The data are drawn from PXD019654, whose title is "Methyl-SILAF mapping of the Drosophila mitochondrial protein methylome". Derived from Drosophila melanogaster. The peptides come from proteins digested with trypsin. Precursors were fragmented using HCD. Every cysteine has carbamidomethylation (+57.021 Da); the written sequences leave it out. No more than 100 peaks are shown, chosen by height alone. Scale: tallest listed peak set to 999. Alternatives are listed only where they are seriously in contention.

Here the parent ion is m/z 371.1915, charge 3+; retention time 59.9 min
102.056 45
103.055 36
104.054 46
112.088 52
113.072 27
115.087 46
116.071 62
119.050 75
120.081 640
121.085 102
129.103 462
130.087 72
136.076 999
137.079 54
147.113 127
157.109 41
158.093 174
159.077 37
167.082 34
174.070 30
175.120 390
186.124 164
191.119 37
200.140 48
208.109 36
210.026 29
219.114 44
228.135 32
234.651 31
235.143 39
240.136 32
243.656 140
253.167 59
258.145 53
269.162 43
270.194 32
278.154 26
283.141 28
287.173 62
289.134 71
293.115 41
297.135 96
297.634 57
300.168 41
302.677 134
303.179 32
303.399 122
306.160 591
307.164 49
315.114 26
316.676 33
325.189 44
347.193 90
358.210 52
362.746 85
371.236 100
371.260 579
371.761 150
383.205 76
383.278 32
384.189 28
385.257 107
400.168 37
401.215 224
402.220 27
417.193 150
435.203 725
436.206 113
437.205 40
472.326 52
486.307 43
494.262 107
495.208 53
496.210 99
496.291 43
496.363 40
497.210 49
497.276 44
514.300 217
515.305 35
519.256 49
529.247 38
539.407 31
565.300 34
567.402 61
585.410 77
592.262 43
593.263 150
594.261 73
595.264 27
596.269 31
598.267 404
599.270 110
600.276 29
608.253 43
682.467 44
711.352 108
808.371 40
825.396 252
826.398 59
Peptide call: TGKNIYEMR
Certainty: 0.99
Modified residues: none | Formula: C47H78N14O15S | Calculated mass: 1110.5492 Da | Matched intensity: 53% | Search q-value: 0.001 | Protein: Protein NipSnap (Nipsnap, Q9VXK0) | Position in protein: 169-177 | Species: Drosophila melanogaster | Order not shown by the fragments: T1-G2
Peak labels: immonium E (102.056), immonium M (104.054), immonium R-NH3 (112.088), immonium Y (136.076), immonium Y 13C (137.079), y1-H2O (157.109), y1-NH3 (158.093), b2 (159.077), y1 (175.120), int(GK) (186.124), int(NI-CO) (200.140), int(NI) (228.135), b3-H2O (269.162), b3 (287.173), y2-NH3 (289.134), int(YE) (293.115), int(GKN) (300.168), y2 (306.160), y2 13C (307.164), b4-H2O (383.205), b4-NH3 (384.189), b4 (401.215), b4 13C (402.220), y3-H2O (417.193), y3 (435.203), y3 13C (436.206), y3 13C2 (437.205), a5 (486.307), b5-H2O (496.291), b5-NH3 (497.276), b5 (514.300), b5 13C (515.305), y4 (598.267), y4 13C (599.270), y4 13C2 (600.276), y5 (711.352), y6-NH3 (808.371), y6 (825.396), y6 13C (826.398)